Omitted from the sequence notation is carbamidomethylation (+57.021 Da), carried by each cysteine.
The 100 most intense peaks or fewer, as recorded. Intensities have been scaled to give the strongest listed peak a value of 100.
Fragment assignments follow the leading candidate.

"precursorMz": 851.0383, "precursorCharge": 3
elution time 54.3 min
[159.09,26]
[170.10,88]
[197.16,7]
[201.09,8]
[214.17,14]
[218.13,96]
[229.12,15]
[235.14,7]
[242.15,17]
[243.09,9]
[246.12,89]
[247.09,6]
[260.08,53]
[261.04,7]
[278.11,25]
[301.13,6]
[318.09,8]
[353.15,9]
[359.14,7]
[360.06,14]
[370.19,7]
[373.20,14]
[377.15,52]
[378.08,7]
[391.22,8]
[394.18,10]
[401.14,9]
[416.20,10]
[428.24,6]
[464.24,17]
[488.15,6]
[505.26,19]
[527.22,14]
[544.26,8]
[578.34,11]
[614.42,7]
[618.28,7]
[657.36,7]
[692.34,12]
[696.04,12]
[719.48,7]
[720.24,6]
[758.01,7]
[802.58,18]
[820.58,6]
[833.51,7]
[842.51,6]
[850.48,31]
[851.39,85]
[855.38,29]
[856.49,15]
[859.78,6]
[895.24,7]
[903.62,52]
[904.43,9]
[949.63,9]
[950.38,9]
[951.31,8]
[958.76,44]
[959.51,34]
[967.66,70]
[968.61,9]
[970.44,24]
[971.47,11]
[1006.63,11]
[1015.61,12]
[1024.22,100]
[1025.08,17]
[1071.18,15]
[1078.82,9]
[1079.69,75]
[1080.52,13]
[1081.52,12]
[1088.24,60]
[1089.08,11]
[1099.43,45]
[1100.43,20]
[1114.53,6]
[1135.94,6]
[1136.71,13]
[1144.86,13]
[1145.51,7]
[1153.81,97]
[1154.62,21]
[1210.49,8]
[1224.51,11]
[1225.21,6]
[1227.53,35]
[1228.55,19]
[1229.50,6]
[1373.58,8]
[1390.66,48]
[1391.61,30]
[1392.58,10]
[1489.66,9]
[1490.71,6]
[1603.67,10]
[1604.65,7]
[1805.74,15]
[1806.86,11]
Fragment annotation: y2 (278.11), y3 (464.24), y4 (578.34), y5 (692.34), y6 (855.38), y6 2+ (428.24), y7 (970.44), y8 (1099.43), y9 (1227.53), y9 2+ (614.42), y10 (1390.66), y10 2+ (696.04), y11 (1489.66), y12 (1603.67), y12 2+ (802.58), y13 2+ (859.78), y14 (1805.74), y14 2+ (903.62), y15 2+ (967.66), y16 2+ (1024.22), y17 2+ (1088.24), y18 2+ (1153.81), b2 (246.12), b3 (377.15), b4 (505.26), b5 (618.28), b7 (833.51), y2-H2O (260.08), y10-NH3 (1373.58), b2-NH3 (229.12), b3-H2O (359.14), b3-NH3 (360.06), b4-NH3 (488.15), a2 (218.13), imm W (159.09), b3 iso1 (378.08), y6 iso1 (856.49), y7 iso1 (971.47), y8 iso1 (1100.43), y9 iso1 (1228.55), y10 iso1 (1391.61), y11 iso1 (1490.71), y12 iso1 (1604.65), y14 iso1 (1806.86)
Candidates:
#1 NMMQIQSDNVYKEDYNNWMK (firm, 99%)
Mods: none
Calculated monoisotopic mass: 2550.0978 Da
Explained intensity: 60%
Cleavages seen: 17 of 19
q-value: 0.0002
Protein match: Nebulin (NEB, P20929)
Location: 1182-1201
Protein's organism: Homo sapiens
Observed mass: 2550.093 Da
Order not fixed by the main ion series: N1-M2, M19-K20

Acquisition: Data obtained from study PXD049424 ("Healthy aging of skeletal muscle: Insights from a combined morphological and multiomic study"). Source species: Homo sapiens. Sample details: material: skeletal muscle biopsy; clinical group: healthy (no neuromuscular disorder); extract: whole tissue protein lysate, tryptic digest. The peptides result from digestion with trypsin. Spectra were recorded on Orbitrap Fusion Lumos using HCD fragmentation. Fragment m/z values are accurate only to about 0.5.